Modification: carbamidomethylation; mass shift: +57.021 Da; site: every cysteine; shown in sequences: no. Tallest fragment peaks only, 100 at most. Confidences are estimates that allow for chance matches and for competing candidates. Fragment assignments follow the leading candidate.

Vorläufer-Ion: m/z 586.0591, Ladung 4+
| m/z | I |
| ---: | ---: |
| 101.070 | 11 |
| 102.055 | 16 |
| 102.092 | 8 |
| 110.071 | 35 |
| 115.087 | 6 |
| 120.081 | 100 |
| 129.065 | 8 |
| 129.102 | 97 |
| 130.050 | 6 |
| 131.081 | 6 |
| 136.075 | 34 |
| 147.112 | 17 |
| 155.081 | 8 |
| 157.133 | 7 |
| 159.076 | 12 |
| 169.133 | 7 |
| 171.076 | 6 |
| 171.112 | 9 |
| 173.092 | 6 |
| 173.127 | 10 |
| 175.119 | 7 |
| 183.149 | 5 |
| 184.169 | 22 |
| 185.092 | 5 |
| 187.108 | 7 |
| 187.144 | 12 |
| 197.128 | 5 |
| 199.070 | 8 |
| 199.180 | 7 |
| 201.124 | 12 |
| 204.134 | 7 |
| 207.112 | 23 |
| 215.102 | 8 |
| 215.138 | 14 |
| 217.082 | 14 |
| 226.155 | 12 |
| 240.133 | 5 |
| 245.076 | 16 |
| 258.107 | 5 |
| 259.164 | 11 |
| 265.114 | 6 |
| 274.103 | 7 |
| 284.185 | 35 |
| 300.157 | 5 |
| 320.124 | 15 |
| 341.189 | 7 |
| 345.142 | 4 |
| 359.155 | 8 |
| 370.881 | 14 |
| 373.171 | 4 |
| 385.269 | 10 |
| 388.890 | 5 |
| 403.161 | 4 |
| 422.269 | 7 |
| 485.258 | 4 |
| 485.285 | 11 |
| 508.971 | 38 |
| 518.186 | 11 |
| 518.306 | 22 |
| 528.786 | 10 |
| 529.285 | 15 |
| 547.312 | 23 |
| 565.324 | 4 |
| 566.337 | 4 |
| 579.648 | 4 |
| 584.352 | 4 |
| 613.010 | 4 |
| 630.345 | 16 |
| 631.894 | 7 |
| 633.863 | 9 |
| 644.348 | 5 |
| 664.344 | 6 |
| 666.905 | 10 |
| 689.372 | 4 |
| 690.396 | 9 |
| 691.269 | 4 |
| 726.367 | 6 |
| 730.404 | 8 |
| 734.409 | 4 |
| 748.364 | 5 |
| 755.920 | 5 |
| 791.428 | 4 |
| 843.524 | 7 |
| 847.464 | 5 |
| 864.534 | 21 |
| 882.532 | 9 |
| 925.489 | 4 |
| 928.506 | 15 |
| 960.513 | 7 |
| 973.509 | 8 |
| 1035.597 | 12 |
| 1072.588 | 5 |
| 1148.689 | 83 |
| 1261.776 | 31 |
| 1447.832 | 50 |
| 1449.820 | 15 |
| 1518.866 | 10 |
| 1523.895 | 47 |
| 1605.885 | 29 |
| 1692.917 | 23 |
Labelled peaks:
y1 147.112
y2 204.134
y3 341.189
y8 864.534
y10 1035.597
y10++ 518.306
y11 1148.689
y12 1261.776
y13++ 666.905
y14 1447.832
y15 1518.866
y16 1605.885
y17 1692.917
b2 217.082
y1-H2O 129.102
y2-NH3 187.108
y11-NH3++ 566.337
b2-H2O 199.070
b4-H2O 403.161
b5-H2O 518.186
a1 102.055
internal ADA 258.107
internal SAD 274.103
internal FGD 320.124
internal GDLS 373.171
immonium H 110.071
immonium F 120.081
Hits:
1. ESFGDLSSADAILGNPKVKAHGK (99%)
Mods: none
Theoretical neutral mass: 2340.2074 Da
Precursor error: -0.0 ppm
Share of listed intensity explained: 47%
Bonds covered: 13 of 22
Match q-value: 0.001
Protein: Hemoglobin fetal subunit beta (P02081)
Protein positions: 42-64
Measured neutral mass: 2340.207 Da

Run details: The sample originates from Mus musculus. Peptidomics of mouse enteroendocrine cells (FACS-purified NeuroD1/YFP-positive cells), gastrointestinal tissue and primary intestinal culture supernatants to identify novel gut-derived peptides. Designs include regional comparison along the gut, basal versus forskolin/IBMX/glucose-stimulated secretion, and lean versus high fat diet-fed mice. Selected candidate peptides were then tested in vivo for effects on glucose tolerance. The peptides under study were measured in the absence of a protease digestion step. Measurements were performed with Q Exactive as the instrument.